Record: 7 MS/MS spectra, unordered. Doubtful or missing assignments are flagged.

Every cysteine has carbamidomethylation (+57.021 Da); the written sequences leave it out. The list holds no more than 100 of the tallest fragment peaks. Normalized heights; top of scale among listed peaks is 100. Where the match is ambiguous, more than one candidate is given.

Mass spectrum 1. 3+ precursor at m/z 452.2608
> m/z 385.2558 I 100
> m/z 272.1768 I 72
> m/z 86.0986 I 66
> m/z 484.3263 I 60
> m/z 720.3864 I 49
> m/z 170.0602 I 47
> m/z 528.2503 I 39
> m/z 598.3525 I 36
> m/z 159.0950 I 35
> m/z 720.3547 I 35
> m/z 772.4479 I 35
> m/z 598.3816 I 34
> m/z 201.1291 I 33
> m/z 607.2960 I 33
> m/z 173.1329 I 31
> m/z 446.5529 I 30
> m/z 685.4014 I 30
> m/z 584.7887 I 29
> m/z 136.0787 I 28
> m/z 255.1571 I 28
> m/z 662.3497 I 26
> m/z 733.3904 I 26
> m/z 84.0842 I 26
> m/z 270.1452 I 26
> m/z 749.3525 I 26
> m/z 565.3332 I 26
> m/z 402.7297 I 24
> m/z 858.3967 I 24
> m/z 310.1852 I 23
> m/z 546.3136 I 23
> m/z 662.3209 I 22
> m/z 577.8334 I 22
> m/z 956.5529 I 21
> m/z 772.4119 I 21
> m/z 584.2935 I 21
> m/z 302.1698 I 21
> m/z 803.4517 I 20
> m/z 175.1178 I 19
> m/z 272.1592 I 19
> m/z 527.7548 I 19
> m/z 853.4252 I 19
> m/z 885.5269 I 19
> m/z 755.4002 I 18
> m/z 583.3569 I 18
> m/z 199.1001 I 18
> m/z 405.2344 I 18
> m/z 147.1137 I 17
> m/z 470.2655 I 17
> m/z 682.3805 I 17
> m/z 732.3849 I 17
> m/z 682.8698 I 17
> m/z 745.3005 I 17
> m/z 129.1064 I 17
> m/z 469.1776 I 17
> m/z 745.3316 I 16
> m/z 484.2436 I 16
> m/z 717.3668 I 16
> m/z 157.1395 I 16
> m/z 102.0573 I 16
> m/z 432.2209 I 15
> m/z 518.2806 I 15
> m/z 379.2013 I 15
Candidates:
1) TVTPALSSNVLPR [confident, 99%]
Mods: none | Protein match: Endoplasmic reticulum junction formation protein lunapark (LNPK, Q9C0E8)
Assigned peaks:
* 86.0986 = L/I immonium
* 175.1178 = y1
* 270.1452 = TPA internal
* 272.1592 = ALS internal
* 272.1768 = y2
* 302.1698 = b3
* 385.2558 = y3
* 470.2655 = b5
* 484.3263 = y4
* 565.3332 = b6-H2O
* 577.8334 = y11++
* 685.4014 = y6
* 755.4002 = y7-NH3
* 853.4252 = b9-H2O
* 885.5269 = y8
* 956.5529 = y9

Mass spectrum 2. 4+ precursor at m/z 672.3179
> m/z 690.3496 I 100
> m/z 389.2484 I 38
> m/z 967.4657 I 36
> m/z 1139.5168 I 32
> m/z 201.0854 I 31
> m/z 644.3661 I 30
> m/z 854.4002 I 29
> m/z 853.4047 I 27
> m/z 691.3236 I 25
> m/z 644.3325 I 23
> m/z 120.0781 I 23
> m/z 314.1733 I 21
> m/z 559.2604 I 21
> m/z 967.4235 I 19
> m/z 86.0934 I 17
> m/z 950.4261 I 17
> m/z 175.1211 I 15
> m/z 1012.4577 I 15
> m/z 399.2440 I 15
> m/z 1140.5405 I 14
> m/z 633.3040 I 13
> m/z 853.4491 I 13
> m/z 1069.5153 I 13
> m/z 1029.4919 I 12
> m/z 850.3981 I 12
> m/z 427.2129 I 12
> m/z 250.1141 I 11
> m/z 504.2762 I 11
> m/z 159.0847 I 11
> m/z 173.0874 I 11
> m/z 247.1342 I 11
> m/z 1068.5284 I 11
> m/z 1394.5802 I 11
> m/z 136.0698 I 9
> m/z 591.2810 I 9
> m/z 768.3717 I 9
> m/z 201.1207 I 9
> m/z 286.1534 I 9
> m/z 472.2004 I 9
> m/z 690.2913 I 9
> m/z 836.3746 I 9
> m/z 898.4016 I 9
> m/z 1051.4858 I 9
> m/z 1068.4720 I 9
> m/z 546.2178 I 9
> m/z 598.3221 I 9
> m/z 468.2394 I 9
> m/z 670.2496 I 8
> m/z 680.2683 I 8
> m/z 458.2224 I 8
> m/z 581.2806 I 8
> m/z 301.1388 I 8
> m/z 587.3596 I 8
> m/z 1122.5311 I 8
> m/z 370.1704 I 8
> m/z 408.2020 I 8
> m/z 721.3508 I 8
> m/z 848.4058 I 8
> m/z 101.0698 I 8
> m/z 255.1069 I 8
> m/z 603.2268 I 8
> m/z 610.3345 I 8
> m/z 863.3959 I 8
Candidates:
1) AEILGNWNMFVGSQATNYGEDLTR [fairly confident, 90%]
Mods: none | Protein match: Reticulocalbin-3 (RCN3, Q96D15)
Assigned peaks:
* 120.0781 = F immonium
* 175.1211 = y1
* 201.0854 = b2
* 314.1733 = b3
* 389.2484 = y3
* 427.2129 = y7++
* 472.2004 = GNWN internal
* 504.2762 = y4
* 546.2178 = NWNM internal
* 598.3221 = b6
* 690.3496 = y6
* 836.3746 = y7-NH3
* 853.4047 = y7
* 950.4261 = y8-NH3
* 967.4657 = y8
* 1012.4577 = b9-NH3
* 1029.4919 = b9
* 1051.4858 = y9-NH3
* 1122.5311 = y10-NH3
* 1139.5168 = y10

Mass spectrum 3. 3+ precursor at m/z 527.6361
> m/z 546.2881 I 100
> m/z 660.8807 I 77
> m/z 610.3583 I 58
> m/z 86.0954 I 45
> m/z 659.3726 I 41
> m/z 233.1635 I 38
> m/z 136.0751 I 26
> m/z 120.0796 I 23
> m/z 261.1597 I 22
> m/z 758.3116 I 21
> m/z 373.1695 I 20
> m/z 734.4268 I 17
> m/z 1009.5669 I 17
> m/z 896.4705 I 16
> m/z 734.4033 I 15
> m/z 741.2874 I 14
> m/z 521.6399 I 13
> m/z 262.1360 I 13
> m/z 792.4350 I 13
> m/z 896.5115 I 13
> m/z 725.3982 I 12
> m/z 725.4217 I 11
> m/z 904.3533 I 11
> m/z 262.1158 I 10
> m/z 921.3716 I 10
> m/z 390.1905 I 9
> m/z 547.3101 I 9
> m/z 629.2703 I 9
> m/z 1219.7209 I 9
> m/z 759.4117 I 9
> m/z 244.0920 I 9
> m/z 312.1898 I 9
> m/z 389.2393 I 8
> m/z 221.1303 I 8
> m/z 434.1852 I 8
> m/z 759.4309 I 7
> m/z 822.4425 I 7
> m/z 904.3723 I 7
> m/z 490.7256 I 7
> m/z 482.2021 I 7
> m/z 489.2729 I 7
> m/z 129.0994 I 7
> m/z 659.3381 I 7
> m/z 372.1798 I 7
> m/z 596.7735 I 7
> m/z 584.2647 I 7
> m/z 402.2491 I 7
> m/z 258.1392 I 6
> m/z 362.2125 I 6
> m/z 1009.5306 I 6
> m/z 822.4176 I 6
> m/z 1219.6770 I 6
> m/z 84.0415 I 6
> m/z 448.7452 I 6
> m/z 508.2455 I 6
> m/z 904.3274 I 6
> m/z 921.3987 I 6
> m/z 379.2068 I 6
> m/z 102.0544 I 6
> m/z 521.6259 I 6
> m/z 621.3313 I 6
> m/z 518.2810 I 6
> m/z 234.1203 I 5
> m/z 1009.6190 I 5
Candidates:
1) IFTPLLHQIELEK [fairly confident, 90%]
Mods: none
Assigned peaks:
* 86.0954 = L/I immonium
* 102.0544 = E immonium
* 120.0796 = F immonium
* 233.1635 = a2
* 261.1597 = b2
* 312.1898 = TPL internal
* 362.2125 = b3
* 379.2068 = LHQ internal
* 389.2393 = y3
* 448.7452 = y7++
* 518.2810 = y4
* 521.6399 = precursor-H2O+++
* 610.3583 = y10++
* 660.8807 = y11++
* 725.3982 = y12-H2O++
* 734.4033 = y12++
* 759.4309 = y6
* 896.4705 = y7
* 1009.5669 = y8
* 1219.7209 = y10

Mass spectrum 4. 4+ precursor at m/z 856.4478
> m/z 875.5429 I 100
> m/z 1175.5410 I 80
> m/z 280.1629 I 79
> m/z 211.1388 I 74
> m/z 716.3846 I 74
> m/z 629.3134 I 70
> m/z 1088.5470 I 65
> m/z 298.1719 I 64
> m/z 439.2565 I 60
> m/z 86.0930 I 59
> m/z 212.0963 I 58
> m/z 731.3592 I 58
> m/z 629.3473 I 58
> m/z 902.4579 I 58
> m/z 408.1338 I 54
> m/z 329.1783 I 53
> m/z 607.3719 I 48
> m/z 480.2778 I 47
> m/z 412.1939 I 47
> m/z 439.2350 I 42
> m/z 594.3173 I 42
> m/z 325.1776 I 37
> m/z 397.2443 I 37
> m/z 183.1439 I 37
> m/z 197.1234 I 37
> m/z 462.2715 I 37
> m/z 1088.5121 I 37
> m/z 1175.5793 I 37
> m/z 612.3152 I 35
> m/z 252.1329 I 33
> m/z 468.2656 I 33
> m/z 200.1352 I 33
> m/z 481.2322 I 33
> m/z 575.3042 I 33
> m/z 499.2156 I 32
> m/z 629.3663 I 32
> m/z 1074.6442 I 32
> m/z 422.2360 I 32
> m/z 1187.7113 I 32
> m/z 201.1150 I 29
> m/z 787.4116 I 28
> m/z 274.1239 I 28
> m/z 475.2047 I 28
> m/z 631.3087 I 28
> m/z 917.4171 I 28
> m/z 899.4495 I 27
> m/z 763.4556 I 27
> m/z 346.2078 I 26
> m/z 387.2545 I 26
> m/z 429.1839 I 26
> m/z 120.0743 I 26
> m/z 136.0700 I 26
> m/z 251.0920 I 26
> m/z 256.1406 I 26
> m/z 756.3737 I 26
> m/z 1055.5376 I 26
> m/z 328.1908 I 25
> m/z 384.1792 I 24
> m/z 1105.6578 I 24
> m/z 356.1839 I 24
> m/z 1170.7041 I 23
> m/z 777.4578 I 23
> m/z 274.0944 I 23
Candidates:
1) ITTVPLPTAPNIPIIDYEVSISGEWSPWQAK [tentative, 60%]
Assigned peaks:
* 298.1719 = b3-H2O
* 329.1783 = y3-NH3
* 346.2078 = y3
* 397.2443 = b4-H2O
* 439.2565 = PIID internal
* 607.3719 = b6-H2O
* 612.3152 = y5-NH3
* 629.3473 = y5
* 716.3846 = y6
* 731.3592 = PIIDYE internal
* 902.4579 = y7
* 1088.5121 = y9
* 1175.5410 = y10

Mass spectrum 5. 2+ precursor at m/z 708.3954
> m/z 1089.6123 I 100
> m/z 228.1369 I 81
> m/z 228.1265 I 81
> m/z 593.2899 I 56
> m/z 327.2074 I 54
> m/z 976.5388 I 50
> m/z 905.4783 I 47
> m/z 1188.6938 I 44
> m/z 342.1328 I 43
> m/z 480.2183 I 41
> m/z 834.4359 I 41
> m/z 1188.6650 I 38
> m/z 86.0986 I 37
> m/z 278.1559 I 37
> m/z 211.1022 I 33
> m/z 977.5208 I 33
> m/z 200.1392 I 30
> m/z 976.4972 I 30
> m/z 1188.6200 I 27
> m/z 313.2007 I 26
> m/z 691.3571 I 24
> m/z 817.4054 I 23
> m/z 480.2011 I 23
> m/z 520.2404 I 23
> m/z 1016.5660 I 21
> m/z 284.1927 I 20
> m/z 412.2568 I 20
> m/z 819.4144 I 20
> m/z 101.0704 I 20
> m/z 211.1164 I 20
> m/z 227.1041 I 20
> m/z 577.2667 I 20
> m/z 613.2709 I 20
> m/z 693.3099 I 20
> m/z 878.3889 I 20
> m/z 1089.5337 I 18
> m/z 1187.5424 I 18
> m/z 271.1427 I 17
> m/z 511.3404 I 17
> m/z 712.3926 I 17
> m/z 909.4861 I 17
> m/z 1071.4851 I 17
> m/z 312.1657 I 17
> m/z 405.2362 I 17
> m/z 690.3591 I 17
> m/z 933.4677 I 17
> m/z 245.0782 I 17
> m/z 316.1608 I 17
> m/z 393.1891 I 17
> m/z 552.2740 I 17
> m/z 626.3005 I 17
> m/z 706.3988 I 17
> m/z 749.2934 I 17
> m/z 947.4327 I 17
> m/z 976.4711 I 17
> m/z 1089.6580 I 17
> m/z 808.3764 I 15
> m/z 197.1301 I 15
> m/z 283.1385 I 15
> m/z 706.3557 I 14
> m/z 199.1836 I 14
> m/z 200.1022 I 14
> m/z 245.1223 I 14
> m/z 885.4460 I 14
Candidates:
1) VQVLAAQLLSDMK [confident, 99%]
Mods: none | Protein match: MTOR-associated protein MEAK7 (MEAK7, Q6P9B6)
Assigned peaks:
* 86.0986 = L/I immonium
* 101.0704 = Q immonium
* 200.1392 = a2
* 228.1369 = b2
* 271.1427 = AAQ internal
* 278.1559 = y2
* 327.2074 = b3
* 393.1891 = y3
* 412.2568 = QVLA internal
* 480.2183 = y4
* 593.2899 = y5
* 817.4054 = y7-NH3
* 834.4359 = y7
* 905.4783 = y8
* 976.4972 = y9
* 1089.6123 = y10
* 1188.6650 = y11

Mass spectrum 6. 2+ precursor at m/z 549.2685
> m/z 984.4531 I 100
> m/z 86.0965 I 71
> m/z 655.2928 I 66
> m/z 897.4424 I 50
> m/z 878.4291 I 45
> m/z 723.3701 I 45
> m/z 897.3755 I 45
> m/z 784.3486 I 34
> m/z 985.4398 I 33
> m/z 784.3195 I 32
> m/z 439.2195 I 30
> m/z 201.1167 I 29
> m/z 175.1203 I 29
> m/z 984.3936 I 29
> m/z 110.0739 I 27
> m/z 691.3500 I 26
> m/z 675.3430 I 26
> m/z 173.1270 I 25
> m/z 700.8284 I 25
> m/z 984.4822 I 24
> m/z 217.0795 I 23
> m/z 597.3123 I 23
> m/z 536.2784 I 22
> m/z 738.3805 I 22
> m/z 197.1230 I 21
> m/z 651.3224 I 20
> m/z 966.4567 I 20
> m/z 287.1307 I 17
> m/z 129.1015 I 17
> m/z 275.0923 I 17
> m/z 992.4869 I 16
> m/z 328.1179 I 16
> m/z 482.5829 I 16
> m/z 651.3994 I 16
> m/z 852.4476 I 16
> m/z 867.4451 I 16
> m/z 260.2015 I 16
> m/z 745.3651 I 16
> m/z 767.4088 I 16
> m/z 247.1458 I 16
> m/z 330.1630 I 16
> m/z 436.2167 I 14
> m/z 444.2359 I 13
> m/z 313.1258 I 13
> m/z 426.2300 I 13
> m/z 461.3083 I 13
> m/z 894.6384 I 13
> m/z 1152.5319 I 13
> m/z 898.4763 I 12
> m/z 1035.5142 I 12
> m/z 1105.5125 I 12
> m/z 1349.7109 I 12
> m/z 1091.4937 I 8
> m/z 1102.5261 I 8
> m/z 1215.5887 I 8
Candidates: no confident match

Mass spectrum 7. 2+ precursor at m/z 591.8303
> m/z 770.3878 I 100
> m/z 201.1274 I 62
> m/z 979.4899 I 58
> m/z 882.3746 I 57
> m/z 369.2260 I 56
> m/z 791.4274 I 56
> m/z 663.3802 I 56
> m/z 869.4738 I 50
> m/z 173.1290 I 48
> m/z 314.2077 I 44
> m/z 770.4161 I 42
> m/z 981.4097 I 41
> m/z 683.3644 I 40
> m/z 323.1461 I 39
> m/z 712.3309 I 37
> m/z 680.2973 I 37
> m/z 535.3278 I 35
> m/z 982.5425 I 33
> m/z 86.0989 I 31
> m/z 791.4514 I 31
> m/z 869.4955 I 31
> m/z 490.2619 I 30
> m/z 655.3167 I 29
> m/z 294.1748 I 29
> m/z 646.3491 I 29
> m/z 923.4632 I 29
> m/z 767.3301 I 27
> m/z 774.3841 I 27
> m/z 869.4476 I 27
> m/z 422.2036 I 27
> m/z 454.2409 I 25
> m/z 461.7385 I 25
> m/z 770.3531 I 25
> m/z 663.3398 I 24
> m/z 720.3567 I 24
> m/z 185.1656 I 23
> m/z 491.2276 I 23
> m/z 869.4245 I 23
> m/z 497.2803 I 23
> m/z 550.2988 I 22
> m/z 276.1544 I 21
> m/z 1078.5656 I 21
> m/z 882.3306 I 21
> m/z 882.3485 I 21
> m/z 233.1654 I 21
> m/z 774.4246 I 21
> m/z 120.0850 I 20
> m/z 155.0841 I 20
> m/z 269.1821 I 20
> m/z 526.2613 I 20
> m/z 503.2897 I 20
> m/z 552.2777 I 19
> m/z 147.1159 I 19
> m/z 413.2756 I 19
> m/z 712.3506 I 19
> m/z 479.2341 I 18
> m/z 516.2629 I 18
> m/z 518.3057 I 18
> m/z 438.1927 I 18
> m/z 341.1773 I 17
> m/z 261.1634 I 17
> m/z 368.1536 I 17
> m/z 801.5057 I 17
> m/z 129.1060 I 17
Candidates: none found

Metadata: The origin of the sample is Homo sapiens. The digesting enzyme was trypsin. Recorded on TripleTOF 5600.